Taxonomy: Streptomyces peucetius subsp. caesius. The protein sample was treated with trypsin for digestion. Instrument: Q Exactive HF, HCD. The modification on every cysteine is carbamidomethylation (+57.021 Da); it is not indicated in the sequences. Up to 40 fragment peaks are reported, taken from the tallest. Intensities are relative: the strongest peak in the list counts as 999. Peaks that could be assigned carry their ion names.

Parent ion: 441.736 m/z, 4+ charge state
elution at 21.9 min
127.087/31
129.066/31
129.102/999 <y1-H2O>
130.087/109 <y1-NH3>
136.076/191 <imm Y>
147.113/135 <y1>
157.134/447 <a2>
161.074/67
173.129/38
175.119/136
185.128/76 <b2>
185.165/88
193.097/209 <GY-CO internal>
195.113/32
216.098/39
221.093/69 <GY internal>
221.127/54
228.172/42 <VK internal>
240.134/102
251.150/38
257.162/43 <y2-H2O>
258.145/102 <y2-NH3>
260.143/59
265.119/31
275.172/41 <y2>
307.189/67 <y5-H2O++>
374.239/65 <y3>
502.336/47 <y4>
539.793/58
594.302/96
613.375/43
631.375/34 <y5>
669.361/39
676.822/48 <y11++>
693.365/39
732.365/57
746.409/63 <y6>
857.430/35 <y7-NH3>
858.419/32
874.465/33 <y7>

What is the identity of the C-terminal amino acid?
Lysine, i.e. K.

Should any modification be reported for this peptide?
No, there is none to report.

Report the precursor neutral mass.
1762.915 Da = 4 × (m/z − 1.00728).

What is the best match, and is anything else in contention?
* AIVKGYEEQDEKVQK (prob. 99%)